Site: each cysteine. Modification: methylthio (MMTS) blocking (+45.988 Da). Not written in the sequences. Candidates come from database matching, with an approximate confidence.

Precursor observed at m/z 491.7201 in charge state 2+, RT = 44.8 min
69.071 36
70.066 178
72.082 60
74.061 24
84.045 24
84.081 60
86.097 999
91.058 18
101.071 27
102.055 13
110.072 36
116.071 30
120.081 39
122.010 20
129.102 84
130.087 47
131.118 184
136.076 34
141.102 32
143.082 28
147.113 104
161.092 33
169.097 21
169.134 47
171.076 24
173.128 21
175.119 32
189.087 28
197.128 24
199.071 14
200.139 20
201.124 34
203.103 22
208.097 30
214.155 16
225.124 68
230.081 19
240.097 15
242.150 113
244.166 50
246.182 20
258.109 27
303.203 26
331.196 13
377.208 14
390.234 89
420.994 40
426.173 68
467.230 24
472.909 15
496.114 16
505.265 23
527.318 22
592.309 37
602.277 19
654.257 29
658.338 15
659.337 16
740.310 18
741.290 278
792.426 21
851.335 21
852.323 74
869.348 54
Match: IQSCN(+0.98)SGVK - confident, 99%
PTMs: deamidation on N5
Protein match: PHD finger protein 3 (PHF3, Q92576)
Residues: 558-566
Organism: Homo sapiens
Stretches of unproven order: none
Explained peaks:
69.071 36 none
70.066 178 none
72.082 60 imm. V
74.061 24 none
84.045 24 imm. Q-NH3
84.081 60 imm. K-NH3
86.097 999 imm. L/I
91.058 18 none
101.071 27 imm. Q
102.055 13 none
110.072 36 none
116.071 30 none
120.081 39 none
122.010 20 none
129.102 84 y1-H2O
130.087 47 y1-NH3
131.118 184 none
136.076 34 none
141.102 32 none
143.082 28 none
147.113 104 y1
161.092 33 none
169.097 21 none
169.134 47 none
171.076 24 none
173.128 21 none
175.119 32 none
189.087 28 none
197.128 24 none
199.071 14 none
200.139 20 none
201.124 34 none
203.103 22 none
208.097 30 none
214.155 16 a2
225.124 68 b2-NH3
230.081 19 none
240.097 15 none
242.150 113 b2
244.166 50 none
246.182 20 y2
258.109 27 none
303.203 26 y3
331.196 13 none
377.208 14 none
390.234 89 y4
420.994 40 none
426.173 68 y8-H2O^2
467.230 24 none
472.909 15 none
496.114 16 none
505.265 23 y5
527.318 22 none
592.309 37 none
602.277 19 none
654.257 29 y6
658.338 15 none
659.337 16 none
740.310 18 none
741.290 278 y7
792.426 21 none
851.335 21 y8-H2O
852.323 74 y8-NH3
869.348 54 y8

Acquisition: This sample is of Homo sapiens origin. Sample conditions: strain: HEK293T; material: cells (anti-FLAG immunoprecipitate); time: 48 h after transfection. Cleavage enzyme: trypsin. The fragmentation method was HCD, and the measurements were made on Q Exactive.